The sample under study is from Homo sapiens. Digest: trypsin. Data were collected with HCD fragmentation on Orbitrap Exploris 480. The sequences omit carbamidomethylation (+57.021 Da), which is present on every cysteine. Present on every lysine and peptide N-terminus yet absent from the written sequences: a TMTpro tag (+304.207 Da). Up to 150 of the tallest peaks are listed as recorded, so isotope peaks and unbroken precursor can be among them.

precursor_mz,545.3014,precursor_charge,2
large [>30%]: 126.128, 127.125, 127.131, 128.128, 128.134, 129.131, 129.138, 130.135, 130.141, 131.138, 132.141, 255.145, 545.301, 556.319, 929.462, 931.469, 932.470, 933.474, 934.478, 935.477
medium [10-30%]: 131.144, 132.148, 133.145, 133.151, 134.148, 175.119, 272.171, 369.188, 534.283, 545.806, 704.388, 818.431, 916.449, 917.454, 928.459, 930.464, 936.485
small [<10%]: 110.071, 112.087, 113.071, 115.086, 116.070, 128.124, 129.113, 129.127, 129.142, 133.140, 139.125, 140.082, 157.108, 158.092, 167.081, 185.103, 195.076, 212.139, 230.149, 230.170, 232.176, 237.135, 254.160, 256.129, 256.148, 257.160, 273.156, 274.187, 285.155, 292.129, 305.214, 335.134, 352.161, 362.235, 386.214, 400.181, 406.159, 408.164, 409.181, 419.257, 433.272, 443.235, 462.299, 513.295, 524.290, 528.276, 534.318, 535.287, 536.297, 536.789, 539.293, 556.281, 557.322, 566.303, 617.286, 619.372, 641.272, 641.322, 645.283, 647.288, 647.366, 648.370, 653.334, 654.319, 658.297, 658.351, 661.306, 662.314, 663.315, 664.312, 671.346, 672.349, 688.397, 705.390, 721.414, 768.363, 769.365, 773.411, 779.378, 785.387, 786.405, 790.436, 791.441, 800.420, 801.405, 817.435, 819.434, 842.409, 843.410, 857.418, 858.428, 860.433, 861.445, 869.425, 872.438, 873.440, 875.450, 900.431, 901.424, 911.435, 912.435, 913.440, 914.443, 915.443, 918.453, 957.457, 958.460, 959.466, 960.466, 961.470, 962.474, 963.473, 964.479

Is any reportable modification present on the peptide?
No modifications to list.

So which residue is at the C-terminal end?
The residue is arginine (R).

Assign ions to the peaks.
112.09: Imm-R-NH3
126.13: reporter ion
127.13: reporter ion
127.13: reporter ion
128.12: reporter ion
128.13: reporter ion
128.13: reporter ion
129.11: Imm-R
129.13: reporter ion
129.13: reporter ion
129.14: reporter ion
129.14: reporter ion
130.14: reporter ion
130.14: reporter ion
131.14: reporter ion
131.14: reporter ion
132.14: reporter ion
132.15: reporter ion
133.14: reporter ion
133.15: reporter ion
133.15: reporter ion
134.15: reporter ion
157.11: y_1-H2O
158.09: y_1-NH3
175.12: y_1
254.16: y_2-H2O
255.15: y_2-NH3
256.15: y_2-NH3 13C
272.17: y_2
285.16: internal LGN
305.21: tag ion
369.19: y_3-NH3
386.21: y_3
400.18: internal DLGN
419.26: b_1
443.24: y_4
534.28: b_2
535.29: b_2 13C
536.79: p-NH3^2
539.29: y_5-NH3
545.30: p^2
545.81: p^2 13C
556.32: y_5
557.32: y_5 13C
619.37: a_3
647.37: b_3
648.37: b_3 13C
653.33: y_6-H2O
654.32: y_6-NH3
671.35: y_6
672.35: y_6 13C
704.39: b_4
705.39: b_4 13C
790.44: a_5
791.44: a_5 13C
800.42: b_5-H2O
801.41: b_5-NH3
818.43: b_5
819.43: b_5 13C

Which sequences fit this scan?
1. NDLGNPR (near certain)

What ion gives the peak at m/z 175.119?
mz=175.119; ion=y_1; description=the last residue (R), charge 1+

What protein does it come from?
All-trans-retinol dehydrogenase [NAD(+)] ADH1B (ADH1B, P00325), residues 115 to 121 (shared; other genes: 1).